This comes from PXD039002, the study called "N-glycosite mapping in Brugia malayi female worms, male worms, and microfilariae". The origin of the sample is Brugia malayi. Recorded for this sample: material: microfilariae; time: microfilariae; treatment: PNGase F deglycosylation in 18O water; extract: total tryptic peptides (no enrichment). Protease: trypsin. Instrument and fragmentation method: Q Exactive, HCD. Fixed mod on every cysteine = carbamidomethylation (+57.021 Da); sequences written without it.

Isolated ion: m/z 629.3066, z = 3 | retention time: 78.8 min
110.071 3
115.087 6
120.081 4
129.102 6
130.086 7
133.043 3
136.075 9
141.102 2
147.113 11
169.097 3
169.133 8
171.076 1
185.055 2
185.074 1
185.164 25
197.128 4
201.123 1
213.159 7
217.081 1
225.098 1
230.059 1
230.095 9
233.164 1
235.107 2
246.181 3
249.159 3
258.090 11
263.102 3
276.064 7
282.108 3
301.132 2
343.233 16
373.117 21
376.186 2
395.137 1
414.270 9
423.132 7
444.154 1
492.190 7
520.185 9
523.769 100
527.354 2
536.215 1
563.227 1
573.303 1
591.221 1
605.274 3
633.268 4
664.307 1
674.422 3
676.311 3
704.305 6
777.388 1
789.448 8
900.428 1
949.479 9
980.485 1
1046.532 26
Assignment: TDNNDIVLSHIESLCR
P(correct): 60%
Measured neutral mass: 1884.898 Da
Fragment annotation: immonium H at 110.07, immonium C(cam) at 133.04, b2 at 217.08, y5 at 664.31, y6 at 777.39